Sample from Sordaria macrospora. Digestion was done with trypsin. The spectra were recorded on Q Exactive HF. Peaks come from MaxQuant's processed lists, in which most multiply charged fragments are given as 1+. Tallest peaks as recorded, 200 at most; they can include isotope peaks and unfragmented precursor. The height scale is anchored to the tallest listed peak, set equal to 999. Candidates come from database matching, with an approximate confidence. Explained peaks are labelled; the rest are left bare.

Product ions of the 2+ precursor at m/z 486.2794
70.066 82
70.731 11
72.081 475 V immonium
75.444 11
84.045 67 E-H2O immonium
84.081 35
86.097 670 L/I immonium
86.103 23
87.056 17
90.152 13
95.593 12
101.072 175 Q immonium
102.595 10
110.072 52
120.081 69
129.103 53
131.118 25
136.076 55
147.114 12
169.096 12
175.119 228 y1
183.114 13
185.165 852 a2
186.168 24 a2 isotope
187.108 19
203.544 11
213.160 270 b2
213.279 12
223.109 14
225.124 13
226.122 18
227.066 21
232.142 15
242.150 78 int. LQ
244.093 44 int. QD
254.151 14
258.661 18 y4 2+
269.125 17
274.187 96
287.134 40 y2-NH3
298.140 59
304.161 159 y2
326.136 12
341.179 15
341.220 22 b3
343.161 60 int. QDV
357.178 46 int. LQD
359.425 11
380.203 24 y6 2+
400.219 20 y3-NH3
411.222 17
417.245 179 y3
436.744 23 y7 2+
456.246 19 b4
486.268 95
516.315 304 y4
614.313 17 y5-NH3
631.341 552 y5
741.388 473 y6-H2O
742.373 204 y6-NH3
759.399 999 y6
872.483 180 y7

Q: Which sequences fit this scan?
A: VLQDVIER, 0.99

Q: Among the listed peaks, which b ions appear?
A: b2, b3 and b4.

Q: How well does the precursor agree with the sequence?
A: Against the calculated m/z of 486.2796, the error is -0.5 ppm.

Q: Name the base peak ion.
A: What appears at m/z 759.399 is y6, namely the last 6 residues (QDVIER), charge 1+.

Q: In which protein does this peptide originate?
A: Band 7 domain-containing protein (SMACR_08263, A0A8S8ZQP6), residues 200 to 207.